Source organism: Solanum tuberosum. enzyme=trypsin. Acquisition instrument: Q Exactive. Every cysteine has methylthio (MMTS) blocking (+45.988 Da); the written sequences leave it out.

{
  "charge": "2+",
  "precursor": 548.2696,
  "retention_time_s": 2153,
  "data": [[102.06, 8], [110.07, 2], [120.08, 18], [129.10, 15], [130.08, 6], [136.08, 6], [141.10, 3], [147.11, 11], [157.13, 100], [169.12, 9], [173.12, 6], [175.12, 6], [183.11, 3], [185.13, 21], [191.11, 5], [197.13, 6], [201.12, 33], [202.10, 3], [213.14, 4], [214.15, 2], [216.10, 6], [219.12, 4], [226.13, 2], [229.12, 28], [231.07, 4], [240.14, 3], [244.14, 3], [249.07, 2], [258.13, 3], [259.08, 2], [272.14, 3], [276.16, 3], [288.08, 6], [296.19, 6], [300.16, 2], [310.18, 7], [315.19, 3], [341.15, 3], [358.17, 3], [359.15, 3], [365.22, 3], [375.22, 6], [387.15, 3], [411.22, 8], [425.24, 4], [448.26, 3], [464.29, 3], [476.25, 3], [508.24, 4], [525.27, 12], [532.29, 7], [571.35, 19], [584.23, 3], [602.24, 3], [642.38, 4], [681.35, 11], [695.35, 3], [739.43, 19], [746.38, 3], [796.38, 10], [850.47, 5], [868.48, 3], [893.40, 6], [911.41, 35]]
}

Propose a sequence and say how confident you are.
AIDDGVNTYK
Certainty: 0.99

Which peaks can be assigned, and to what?
a2 (157.13), y8 (911.41), b2 (185.13), y1-H2O (129.10), y4 (525.27), y1 (147.11), y6 (681.35), y7 (796.38), y3 (411.22), y2 (310.18), int(DDG) (288.08), y8-H2O (893.40), int(NT) (216.10), Imm-Y (136.08), y4-NH3 (508.24), int(DDGV) (387.15), b3 (300.16)
Probably co-isolated: VEEPAPVVEK (2+, m/z 548.80): b2 (229.12), y2 (276.16), y3 (375.22), y5 (571.35), y6 (642.38), y7 (739.43), y8 (868.48)